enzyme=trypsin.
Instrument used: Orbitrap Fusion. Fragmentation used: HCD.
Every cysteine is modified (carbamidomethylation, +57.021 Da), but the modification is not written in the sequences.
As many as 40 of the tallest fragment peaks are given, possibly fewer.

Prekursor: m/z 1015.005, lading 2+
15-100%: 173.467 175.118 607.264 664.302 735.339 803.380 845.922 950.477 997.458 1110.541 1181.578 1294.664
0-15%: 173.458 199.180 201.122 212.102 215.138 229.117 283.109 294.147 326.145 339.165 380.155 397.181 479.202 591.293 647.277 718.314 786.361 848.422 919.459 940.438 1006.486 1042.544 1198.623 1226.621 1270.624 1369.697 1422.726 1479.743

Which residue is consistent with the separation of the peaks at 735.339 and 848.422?
Between the peaks lies a gap of 113.083, matching leucine or isoleucine (L/I), for which the residue mass is 113.084.

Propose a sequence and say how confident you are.
(-17.03)-QLNPNGGAIALGHPVGASGCR
Estimated confidence: 0.99

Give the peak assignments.
175.118 [y1] | 212.102 [int NP] | 326.145 [int NPN] | 339.165 [b3] | 397.181 [int PNGGA] | 479.202 [y4] | 591.293 [y12²⁺] | 607.264 [y6] | 647.277 [b7-NH3] | 664.302 [b7] | 718.314 [b8-NH3] | 735.339 [b8] | 803.380 [y8] | 845.922 [y18²⁺] | 848.422 [b9] | 919.459 [b10] | 940.438 [y9] | 950.477 [y20-H2O²⁺] | 997.458 [y10] | 1006.486 [p-NH3²⁺] | 1110.541 [y11] | 1181.578 [y12] | 1198.623 [a13] | 1226.621 [b13] | 1294.664 [y13]

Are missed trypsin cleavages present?
Zero missed sites.

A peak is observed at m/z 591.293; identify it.
m/z 591.293 is identified as y12²⁺, representing the last 12 residues (ALGHPVGASGCR), charge 2+.

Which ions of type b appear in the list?
b3, b7, b8, b9, b10 and b13.